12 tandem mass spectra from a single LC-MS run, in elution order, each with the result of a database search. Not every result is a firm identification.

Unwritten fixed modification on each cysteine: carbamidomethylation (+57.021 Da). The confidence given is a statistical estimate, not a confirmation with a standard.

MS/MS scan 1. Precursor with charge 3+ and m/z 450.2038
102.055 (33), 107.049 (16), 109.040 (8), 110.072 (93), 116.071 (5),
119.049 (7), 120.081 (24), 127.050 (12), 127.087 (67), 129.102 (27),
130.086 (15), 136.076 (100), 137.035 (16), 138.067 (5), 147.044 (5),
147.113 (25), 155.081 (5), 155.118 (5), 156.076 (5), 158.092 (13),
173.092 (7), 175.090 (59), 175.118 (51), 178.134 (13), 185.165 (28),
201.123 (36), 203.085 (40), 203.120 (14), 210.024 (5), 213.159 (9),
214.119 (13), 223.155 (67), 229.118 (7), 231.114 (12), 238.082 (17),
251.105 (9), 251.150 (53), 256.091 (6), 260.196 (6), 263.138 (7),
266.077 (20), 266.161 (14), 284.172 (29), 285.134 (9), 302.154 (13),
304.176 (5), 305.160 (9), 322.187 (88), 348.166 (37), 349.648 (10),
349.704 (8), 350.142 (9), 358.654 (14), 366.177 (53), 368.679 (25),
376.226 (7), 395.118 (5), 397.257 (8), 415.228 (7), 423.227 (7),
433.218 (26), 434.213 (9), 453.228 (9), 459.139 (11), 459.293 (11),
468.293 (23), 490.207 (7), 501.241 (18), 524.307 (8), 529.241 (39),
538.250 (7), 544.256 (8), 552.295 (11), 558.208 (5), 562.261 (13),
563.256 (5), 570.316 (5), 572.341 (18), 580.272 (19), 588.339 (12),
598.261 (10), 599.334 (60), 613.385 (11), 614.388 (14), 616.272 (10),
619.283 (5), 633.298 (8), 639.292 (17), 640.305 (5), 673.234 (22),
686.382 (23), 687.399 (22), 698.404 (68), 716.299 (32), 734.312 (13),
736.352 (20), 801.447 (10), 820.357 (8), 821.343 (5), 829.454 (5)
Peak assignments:
imm. Y 136.076
imm. H 110.072
y2 322.187
a2 223.155
b2 251.150
b3 366.177
y1 175.118
b4 529.241
b3-H2O 348.166
imm. E 102.055
y6-NH3 716.299
y3 433.218
imm. F 120.081
a4 501.241
y6-NH3(2+) 358.654
y4 562.261
y1-NH3 158.092
b5-H2O 598.261
b5 616.272
y2-NH3 305.160
y4-H2O 544.256
y7 820.357
y5 619.283
y2-H2O 304.176
Best hit: HIDYSNGEE(-18.01)FR, 70%; alternatively HIDYSNGE(-18.01)EFR, 15%

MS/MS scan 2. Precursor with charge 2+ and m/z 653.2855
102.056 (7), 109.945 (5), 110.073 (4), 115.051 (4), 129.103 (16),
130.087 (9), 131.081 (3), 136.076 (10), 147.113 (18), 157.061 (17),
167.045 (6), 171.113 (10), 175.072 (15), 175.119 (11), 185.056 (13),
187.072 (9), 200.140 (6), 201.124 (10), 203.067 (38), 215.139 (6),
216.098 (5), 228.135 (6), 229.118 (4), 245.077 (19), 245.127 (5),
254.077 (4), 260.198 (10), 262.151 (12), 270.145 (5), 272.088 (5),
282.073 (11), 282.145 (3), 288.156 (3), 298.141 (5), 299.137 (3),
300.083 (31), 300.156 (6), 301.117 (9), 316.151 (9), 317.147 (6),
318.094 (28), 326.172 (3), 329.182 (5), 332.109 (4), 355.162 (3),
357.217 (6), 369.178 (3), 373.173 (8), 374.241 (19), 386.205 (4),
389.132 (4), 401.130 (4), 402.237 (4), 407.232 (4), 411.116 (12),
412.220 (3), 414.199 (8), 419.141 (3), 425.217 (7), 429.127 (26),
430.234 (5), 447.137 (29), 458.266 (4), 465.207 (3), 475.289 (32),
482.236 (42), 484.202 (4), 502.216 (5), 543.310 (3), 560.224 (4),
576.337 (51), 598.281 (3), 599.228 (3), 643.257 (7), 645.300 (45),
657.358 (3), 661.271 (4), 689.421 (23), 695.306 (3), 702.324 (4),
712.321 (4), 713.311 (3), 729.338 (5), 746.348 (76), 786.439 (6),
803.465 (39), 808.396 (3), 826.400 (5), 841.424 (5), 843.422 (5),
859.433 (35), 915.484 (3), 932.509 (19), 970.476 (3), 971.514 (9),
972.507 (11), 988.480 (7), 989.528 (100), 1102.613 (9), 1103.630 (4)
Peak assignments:
y6 746.348
y5 645.300
y4 482.236
b2 203.067
y7 859.433
b3-H2O 300.083
b4 447.137
b3 318.094
b4-H2O 429.127
a2 175.072
b2-H2O 185.056
y2 262.151
y1 175.119
imm. Y 136.076
b6-H2O 643.257
y8 988.480
y3 425.217
imm. E 102.056
y7-H2O 841.424
y2-NH3 245.127
b5 560.224
b6 661.271
internal SDE 332.109
a4 419.141
y4-NH3 465.207
Best hit: (+27.99)-SSDELTYGYSR, 45%; alternatively S(+27.99)SDELTYGYSR, 20%; alternatively SS(+27.99)DELTYGYSR, 20%

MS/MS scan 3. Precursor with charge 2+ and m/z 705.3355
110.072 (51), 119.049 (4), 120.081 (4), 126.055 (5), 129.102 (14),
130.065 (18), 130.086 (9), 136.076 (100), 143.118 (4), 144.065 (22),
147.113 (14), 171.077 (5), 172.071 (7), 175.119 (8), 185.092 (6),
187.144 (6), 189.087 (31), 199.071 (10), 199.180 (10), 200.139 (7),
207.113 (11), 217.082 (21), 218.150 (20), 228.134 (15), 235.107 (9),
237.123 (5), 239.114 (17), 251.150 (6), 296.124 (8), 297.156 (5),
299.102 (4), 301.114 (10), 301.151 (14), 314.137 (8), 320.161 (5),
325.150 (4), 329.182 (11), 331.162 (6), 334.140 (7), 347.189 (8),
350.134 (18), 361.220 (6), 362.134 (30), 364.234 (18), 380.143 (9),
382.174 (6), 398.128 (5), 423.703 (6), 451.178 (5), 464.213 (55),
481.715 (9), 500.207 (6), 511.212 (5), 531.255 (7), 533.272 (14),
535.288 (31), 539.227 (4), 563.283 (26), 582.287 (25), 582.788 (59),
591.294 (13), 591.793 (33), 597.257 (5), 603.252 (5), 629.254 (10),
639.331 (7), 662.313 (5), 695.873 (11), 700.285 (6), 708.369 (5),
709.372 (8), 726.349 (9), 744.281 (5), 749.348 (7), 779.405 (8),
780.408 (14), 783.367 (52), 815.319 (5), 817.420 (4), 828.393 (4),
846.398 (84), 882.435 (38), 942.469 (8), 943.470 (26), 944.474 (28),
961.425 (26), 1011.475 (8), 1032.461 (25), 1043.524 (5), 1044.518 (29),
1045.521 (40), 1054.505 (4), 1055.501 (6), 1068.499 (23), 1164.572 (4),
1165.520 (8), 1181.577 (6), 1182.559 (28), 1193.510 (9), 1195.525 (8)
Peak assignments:
imm. Y 136.076
y4 464.213
y7 783.367
y8 882.435
y5 563.283
y10 1068.499
b3 228.134
y1-H2O 129.102
y3 301.151
y1 147.113
internal NGE 301.114
y6 726.349
y1-NH3 130.086
y9 1011.475
y11-NH3 1165.520
a3 200.139
b5-NH3 382.174
b6-NH3 511.212
internal VGY 320.161
b4-NH3 325.150
Best hit: GGINGEVGYVYN(-17.03)GK, 75%

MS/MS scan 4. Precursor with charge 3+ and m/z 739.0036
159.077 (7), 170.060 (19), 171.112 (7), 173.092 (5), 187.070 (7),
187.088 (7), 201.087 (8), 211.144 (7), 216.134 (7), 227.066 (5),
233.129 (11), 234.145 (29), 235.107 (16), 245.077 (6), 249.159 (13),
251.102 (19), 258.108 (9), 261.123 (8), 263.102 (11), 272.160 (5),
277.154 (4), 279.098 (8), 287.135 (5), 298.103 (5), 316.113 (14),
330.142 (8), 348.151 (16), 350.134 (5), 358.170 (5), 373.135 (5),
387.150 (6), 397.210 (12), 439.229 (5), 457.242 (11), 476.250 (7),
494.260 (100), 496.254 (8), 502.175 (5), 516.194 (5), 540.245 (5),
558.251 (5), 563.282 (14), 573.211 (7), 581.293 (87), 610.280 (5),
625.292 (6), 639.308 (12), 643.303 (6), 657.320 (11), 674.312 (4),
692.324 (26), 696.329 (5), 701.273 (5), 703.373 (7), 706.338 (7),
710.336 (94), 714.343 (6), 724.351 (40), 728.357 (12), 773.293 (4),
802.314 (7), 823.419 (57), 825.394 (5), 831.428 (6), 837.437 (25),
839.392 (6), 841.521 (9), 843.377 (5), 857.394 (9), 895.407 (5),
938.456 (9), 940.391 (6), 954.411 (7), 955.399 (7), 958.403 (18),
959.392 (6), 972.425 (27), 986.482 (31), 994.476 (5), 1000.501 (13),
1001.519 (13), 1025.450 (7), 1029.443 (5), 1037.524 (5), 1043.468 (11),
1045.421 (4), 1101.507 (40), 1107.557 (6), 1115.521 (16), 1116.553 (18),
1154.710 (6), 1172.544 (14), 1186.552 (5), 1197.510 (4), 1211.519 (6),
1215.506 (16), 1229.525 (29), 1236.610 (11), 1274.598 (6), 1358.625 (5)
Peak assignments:
y4 494.260
y6 710.336
y5 581.293
y7 823.419
y9 1101.507
y8 986.482
y2 234.145
b13 1229.525
b10 972.425
y6-H2O 692.324
internal YS 251.102
y5-H2O 563.282
y10 1172.544
internal YI-CO 249.159
y3 397.210
internal PY-CO 233.129
b5 457.242
b11 1043.468
b9 857.394
internal GEA 258.108
b6-H2O 496.254
internal EA 201.087
internal DY 279.098
internal PY 261.123
y4-H2O 476.250
b2 171.112
internal GE 187.070
b10-H2O 954.411
b11-H2O 1025.450
b10-NH3 955.399
internal TG 159.077
y2-H2O 216.134
b9-H2O 839.392
b7 643.303
b8 714.343
b13-H2O 1211.519
b7-H2O 625.292
internal AT 173.092
internal ADY 350.134
internal ATGQ 358.170
internal TGQ 287.135
internal DAAD 373.135
b3 272.160
b8-H2O 696.329
b5-H2O 439.229
internal YI 277.154
Best hit: VATGQGEAE(+14.02)DAADYIESPYSK, 65%; alternatively VATGQGE(+14.02)AEDAADYIESPYSK, 20%

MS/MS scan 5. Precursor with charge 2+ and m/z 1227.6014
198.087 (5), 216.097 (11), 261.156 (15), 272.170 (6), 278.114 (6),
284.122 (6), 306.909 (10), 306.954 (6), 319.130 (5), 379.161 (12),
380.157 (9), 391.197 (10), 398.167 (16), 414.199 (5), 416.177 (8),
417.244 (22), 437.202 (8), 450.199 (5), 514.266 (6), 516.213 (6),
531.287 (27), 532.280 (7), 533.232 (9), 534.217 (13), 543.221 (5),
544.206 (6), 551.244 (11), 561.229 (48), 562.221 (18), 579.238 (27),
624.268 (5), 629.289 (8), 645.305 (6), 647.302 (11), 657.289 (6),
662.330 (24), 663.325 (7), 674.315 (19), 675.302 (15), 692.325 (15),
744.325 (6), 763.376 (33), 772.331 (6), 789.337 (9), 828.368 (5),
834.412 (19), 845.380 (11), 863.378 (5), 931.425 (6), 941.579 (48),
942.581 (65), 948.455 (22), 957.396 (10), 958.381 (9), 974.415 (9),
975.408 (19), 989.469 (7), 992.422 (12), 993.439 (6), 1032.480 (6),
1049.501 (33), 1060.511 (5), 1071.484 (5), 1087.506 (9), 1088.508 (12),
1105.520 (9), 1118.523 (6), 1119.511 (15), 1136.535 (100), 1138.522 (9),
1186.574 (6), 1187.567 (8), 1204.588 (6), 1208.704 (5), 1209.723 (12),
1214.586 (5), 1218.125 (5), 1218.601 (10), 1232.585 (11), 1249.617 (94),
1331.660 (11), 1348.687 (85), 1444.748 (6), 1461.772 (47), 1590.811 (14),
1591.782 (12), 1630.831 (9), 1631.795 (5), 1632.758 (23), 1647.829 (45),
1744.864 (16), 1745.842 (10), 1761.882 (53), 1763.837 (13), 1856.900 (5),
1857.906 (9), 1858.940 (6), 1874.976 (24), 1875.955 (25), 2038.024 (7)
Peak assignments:
y11 1136.535
y12 1249.617
y13 1348.687
y17 1761.882
b5-H2O 561.229
y14 1461.772
y16 1647.829
y7 763.376
y10 1049.501
b5 579.238
y5 531.287
y6 662.330
y18 1874.976
y9 948.455
y4 417.244
y8 834.412
b9-NH3 975.408
b6-H2O 674.315
y17-NH3 1744.864
b4-H2O 398.167
b6-NH3 675.302
y2 261.156
b6 692.325
y11-NH3 1119.511
y15 1590.811
internal TNY 379.161
b9 992.422
b10-H2O+i 1088.508
a5 551.244
y13-NH3 1331.660
internal TN 216.097
b8-H2O 845.380
y12-NH3 1232.585
internal NYL 391.197
b7-NH3 789.337
b9-H2O 974.415
b10 1105.520
b10-H2O 1087.506
b4 416.177
b11-NH3 1187.567
y19 2038.024
y9-NH3 931.425
b11 1204.588
internal NY 278.114
b3-H2O 284.122
b11-H2O 1186.574
y6-NH3 645.305
y14-NH3 1444.748
y5-NH3 514.266
y10-NH3 1032.480
y11-H2O 1118.523
b8 863.378
internal LNGE 414.199
internal ATNY 450.199
internal TN-H2O 198.087
Best hit: EATNYLNGEIVLSTNATMNGVNK as its M+1 isotope, 99%

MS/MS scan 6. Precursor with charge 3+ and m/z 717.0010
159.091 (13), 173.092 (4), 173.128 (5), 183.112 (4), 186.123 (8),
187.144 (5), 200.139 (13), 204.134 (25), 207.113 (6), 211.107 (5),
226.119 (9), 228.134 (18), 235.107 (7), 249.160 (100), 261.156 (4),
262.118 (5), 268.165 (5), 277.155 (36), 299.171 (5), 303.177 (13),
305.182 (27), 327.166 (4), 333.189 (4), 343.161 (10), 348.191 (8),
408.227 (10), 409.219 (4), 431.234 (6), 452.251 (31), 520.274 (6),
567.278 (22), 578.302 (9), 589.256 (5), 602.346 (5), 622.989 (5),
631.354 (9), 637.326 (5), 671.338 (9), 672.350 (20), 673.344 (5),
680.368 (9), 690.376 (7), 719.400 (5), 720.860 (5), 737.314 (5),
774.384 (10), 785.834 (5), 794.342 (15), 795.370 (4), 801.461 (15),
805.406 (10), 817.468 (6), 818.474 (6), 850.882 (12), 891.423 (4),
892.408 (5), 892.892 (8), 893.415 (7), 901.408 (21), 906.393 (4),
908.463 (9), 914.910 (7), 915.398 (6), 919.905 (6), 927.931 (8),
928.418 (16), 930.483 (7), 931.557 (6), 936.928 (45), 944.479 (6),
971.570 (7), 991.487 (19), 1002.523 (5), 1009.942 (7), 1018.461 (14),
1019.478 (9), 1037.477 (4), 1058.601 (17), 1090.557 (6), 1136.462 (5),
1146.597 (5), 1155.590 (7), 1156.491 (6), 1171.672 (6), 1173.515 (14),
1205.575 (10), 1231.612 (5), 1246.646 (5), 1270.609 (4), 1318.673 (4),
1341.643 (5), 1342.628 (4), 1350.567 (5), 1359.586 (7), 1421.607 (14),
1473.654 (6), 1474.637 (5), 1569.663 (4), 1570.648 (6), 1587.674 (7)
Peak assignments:
a2 249.160
y16(2+) 936.928
b2 277.155
y4 452.251
y3 305.182
y2 204.134
y5 567.278
y15(2+) 901.408
internal LN 228.134
y16-NH3(2+) 928.418
y13(2+) 794.342
y17(2+) 1018.461
y10 1173.515
imm. W 159.091
internal LN-CO 200.139
y14(2+) 850.882
internal NLD 343.161
y6 680.368
y16-H2O(2+) 927.931
b3 348.191
y2-H2O 186.123
y15-NH3(2+) 892.892
internal YA 235.107
y11 1359.586
y17-NH3(2+) 1009.942
y13 1587.674
y13-NH3 1570.648
y10-NH3 1156.491
internal YA-CO 207.113
y12(2+) 737.314
y15-H2O(2+) 892.408
y13-NH3(2+) 785.834
y13-H2O 1569.663
internal AT 173.092
y8-NH3 891.423
Best hit: LYATLNNWNENNLDFTGK plus a sodium ion in place of a proton (+21.982 Da), site not determined, 90%

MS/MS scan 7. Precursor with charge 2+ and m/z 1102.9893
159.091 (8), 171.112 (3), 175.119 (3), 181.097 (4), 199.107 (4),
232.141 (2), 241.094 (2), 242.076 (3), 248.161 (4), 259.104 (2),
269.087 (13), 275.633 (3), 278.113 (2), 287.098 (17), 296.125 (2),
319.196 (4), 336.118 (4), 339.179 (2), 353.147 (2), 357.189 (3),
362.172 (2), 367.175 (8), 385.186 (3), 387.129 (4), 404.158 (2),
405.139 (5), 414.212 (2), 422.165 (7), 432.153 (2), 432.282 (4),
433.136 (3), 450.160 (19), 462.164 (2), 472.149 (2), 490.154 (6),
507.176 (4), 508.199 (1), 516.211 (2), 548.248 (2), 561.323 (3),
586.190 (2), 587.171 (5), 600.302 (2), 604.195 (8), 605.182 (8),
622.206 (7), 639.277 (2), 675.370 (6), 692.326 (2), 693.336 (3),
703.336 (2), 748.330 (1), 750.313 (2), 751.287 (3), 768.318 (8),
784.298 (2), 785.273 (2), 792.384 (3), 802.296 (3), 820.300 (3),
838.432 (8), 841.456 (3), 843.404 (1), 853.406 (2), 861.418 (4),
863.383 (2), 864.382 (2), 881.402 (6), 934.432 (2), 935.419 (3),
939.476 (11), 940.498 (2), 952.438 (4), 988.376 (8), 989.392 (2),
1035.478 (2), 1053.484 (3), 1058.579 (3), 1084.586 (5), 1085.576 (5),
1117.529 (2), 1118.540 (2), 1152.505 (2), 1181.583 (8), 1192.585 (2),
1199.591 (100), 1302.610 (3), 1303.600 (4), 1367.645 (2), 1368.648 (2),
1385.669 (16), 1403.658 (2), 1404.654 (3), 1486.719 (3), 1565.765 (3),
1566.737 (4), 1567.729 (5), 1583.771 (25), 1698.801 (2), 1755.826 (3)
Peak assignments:
y10 1199.591
y13 1583.771
b4 450.160
b3 287.098
y11 1385.669
b3-H2O 269.087
y8 939.476
b6-NH3 605.182
b6-H2O 604.195
imm. W 159.091
internal PYTYNE 768.318
b9-H2O 988.376
internal PTW-H2O 367.175
y7 838.432
y10-H2O 1181.583
b6 622.206
a4 422.165
y6 675.370
b5-NH3 490.154
y13-NH3+i 1567.729
y13-NH3 1566.737
internal PT-H2O 181.097
internal PT 199.107
internal YGD 336.118
y3 319.196
y4 432.282
y2 248.161
b5 507.176
y15 1755.826
b4-NH3 433.136
y11(2+) 693.336
y13-H2O 1565.765
internal PT-CO 171.112
y13(2+) 792.384
internal PTW 385.186
b8 820.300
y5 561.323
b8-H2O 802.296
y12 1486.719
internal PYTYN 639.277
y11-NH3 1368.648
a3 259.104
internal PYT 362.172
b4-H2O 432.153
y10(2+) 600.302
y14 1698.801
internal TWPY 548.248
internal NY 278.113
y11-H2O 1367.645
internal TYNE 508.199
Best hit: S(+27.99)GNYGDPTWPYTYNELATK, 65%; alternatively (+27.99)-SGNYGDPTWPYTYNELATK, 15%

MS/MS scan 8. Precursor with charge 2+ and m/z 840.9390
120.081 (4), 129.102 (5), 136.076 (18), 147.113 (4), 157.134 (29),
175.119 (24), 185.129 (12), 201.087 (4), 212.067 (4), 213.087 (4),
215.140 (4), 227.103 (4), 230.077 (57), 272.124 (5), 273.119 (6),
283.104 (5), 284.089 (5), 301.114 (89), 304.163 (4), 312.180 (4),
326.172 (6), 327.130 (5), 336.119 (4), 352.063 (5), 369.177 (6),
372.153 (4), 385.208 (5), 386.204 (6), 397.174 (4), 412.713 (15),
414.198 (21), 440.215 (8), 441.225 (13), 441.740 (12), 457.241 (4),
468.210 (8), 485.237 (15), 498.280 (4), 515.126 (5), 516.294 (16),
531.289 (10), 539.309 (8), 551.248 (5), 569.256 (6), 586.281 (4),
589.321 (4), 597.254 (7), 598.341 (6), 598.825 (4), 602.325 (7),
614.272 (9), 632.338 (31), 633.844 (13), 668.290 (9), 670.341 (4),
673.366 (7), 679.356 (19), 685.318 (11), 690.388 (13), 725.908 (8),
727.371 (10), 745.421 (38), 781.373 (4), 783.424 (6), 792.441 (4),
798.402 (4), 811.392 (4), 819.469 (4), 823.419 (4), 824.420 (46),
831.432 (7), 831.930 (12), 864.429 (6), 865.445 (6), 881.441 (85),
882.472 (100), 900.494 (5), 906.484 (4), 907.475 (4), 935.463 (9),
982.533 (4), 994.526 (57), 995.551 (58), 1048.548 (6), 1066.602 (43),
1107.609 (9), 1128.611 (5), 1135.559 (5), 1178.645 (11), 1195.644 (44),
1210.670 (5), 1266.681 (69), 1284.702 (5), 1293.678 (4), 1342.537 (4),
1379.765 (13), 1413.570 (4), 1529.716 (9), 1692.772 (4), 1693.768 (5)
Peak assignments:
y7 882.472
b3 301.114
y11 1266.681
b2 230.077
y10 1195.644
y9 1066.602
y6 745.421
y5 632.338
internal AL-CO 157.134
y1 175.119
b4 414.198
b5 485.237
y12(2+) 690.388
y11(2+) 633.844
y12 1379.765
y7(2+) 441.740
internal AL 185.129
p-NH3(2+) 831.930
b7 685.318
y4 531.289
b9 935.463
b7-NH3 668.290
b6 614.272
b5-NH3 468.210
y13(2+) 725.908
b6-NH3 597.254
p-H2O(2+) 831.432
b10 1048.548
a3 273.119
a4 386.204
y7-NH3 865.445
b3-NH3 284.089
internal ALAE 385.208
b3-H2O 283.104
internal AEA 272.124
y2 304.163
b2-H2O 212.067
b4-NH3 397.174
a6 586.281
b8-NH3 781.373
b8 798.402
y10-H2O(2+) 589.321
internal LT 215.140
y8(2+) 498.280
internal AE 201.087
a5 457.241
Best hit: DNALAEALHLTNIER as its M+1 isotope, 95%

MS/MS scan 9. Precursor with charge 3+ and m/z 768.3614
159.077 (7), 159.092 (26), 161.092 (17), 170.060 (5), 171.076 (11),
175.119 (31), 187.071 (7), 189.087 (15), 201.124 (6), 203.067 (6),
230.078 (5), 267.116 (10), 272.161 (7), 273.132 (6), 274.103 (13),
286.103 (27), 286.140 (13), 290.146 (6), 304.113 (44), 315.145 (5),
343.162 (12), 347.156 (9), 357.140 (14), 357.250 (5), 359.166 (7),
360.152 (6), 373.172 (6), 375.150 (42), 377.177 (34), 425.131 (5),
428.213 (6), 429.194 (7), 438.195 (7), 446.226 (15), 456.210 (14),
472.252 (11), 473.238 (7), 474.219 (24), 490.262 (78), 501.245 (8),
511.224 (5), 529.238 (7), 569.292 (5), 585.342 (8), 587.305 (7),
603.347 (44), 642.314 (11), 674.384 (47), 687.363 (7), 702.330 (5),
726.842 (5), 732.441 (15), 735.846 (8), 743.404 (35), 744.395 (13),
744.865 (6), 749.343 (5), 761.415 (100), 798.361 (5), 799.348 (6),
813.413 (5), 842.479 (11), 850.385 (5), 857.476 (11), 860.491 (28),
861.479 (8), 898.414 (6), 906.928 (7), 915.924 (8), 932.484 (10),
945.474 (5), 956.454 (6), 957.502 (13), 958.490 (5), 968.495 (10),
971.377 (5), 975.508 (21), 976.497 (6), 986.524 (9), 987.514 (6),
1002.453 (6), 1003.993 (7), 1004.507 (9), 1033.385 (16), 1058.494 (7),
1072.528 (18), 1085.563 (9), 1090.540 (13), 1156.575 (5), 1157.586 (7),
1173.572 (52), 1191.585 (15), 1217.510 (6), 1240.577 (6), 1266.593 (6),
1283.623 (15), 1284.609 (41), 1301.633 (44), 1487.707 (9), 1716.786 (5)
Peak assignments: -
Best hit: no peptide assigned

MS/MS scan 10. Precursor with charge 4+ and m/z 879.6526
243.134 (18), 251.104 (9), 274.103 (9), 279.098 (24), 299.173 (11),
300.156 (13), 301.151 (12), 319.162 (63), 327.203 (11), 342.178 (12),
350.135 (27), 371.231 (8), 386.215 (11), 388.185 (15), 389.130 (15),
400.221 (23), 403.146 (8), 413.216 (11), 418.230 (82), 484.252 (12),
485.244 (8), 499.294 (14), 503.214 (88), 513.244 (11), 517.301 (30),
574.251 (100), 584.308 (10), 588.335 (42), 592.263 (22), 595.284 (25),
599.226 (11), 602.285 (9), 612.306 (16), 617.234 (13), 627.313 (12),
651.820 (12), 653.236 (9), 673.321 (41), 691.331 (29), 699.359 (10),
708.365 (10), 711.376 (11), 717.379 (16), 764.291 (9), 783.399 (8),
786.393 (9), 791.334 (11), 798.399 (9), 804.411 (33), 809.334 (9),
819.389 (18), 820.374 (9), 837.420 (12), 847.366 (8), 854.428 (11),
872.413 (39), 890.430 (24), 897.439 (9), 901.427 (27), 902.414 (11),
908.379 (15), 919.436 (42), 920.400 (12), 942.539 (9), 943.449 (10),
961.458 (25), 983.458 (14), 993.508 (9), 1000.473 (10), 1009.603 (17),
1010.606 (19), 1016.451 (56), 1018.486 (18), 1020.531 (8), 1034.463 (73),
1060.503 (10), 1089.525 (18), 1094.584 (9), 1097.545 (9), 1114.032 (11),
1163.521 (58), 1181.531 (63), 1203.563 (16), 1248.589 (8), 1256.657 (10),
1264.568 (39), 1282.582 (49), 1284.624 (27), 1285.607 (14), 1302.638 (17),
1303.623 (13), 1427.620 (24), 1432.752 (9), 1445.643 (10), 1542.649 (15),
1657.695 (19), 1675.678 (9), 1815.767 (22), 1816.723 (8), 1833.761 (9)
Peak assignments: -
Best hit: no reliable match

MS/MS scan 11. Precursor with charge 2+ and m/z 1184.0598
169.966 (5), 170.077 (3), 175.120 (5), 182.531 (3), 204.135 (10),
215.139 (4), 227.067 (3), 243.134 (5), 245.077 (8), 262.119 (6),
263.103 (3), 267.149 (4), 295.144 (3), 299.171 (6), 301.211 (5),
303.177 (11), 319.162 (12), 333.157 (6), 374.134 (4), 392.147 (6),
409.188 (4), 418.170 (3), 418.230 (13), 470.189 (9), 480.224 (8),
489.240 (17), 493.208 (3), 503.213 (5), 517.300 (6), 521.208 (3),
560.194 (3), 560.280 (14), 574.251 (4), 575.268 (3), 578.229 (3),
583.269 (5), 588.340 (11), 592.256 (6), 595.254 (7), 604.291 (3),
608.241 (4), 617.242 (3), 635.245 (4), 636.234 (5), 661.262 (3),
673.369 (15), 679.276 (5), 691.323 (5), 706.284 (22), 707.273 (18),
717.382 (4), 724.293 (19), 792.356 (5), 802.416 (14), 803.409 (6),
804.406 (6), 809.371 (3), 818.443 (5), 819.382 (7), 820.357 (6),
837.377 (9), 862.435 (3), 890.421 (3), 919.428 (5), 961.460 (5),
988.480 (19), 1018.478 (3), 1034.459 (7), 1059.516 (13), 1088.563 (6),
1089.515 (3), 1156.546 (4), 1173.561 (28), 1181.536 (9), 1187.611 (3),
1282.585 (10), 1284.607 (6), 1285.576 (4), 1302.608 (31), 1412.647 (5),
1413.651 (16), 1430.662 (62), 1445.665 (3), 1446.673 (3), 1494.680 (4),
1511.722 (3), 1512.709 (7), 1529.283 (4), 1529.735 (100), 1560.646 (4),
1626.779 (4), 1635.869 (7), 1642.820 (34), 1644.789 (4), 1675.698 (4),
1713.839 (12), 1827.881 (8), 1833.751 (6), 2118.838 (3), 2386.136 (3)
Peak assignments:
y14 1529.735
y13 1430.662
y15 1642.820
y12 1302.608
y11 1173.561
b6-H2O 706.284
b6 724.293
y9 988.480
b6-NH3 707.273
y5 489.240
y13-NH3 1413.651
y7 673.369
y8 802.416
y6 560.280
y10 1059.516
y16 1713.839
y3 303.177
b7 837.377
b2 245.077
internal FFNA 480.224
y17 1827.881
y14-NH3 1512.709
b7-H2O 819.382
b3 392.147
internal NAI 299.171
b7-NH3 820.357
internal FN 262.119
internal FNA 333.157
y12-H2O 1284.607
y13-H2O 1412.647
b5-NH3 636.234
y1 175.120
b8-NH3 919.428
internal EL 243.134
internal EL-CO 215.139
b3-H2O 374.134
internal FFN 409.188
b5-H2O 635.245
internal FF-CO 267.149
y11-NH3 1156.546
y12-NH3 1285.576
b4-H2O 521.208
y14-H2O 1511.722
internal DF 263.103
internal FF 295.144
b2-H2O 227.067
Best hit: EDFFNAIVQENAWELAGEGAR as its M+1 isotope, 99%

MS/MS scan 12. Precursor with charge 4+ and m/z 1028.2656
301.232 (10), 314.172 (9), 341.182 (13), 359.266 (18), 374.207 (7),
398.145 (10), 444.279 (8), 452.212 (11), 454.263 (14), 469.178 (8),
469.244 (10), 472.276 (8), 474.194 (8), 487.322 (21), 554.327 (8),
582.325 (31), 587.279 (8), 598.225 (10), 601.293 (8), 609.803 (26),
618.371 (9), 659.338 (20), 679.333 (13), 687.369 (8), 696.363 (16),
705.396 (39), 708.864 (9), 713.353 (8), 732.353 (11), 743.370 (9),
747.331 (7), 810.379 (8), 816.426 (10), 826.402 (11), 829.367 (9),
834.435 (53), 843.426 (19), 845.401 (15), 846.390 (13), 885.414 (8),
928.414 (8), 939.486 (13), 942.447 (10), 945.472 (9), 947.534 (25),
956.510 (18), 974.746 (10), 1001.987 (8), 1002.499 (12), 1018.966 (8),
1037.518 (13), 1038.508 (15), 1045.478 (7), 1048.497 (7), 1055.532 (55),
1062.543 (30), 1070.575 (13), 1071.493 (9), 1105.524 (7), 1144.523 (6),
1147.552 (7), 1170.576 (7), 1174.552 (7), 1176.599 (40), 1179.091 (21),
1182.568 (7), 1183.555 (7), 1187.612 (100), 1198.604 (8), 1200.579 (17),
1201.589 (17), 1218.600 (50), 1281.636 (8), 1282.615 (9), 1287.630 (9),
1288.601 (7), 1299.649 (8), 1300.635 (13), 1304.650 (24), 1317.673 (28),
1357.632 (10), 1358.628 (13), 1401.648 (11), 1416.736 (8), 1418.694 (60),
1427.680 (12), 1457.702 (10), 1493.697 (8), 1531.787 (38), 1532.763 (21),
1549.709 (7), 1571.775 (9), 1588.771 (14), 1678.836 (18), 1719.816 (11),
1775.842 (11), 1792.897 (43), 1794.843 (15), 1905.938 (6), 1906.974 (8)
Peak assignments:
y21(2+) 1187.612
y12 1418.694
b11 1055.532
y7 834.435
b12 1218.600
y15 1792.897
y10 1176.599
y6 705.396
b15 1531.787
internal PVGTNI 582.325
y9 1062.543
b13 1317.673
y8 947.534
y11 1304.650
y21-NH3(2+) 1179.091
y4 487.322
y14 1678.836
y3 359.266
b12-NH3 1201.589
b12-H2O 1200.579
b9 845.401
b11-NH3 1038.508
b5-H2O 454.263
b16 1588.771
b4-H2O 341.182
b13-NH3 1300.635
b11-H2O 1037.518
y12-NH3 1401.648
y15-NH3 1775.842
y7-H2O 816.426
b10 942.447
y11-NH3 1287.630
internal VVD 314.172
b16-NH3 1571.775
y5 618.371
a5 444.279
b13-H2O 1299.649
internal PLYVVD 687.369
y17-NH3(2+) 1001.987
b14 1416.736
b5 472.276
b8-NH3 713.353
internal PLY 374.207
y16 1905.938
Best hit: GISTINGSDPLYVVDGM(+15.99)PVGTNINFLNQNDIESMQVLK as its M+1 isotope, 98%

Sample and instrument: Sample organism: Segatella baroniae B14. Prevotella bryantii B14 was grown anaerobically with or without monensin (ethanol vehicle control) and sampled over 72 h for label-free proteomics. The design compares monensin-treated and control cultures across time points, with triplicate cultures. Sample details: strain: B14; material: cells; medium: M2-B. The protease here was trypsin. Acquisition: HCD on Q Exactive HF.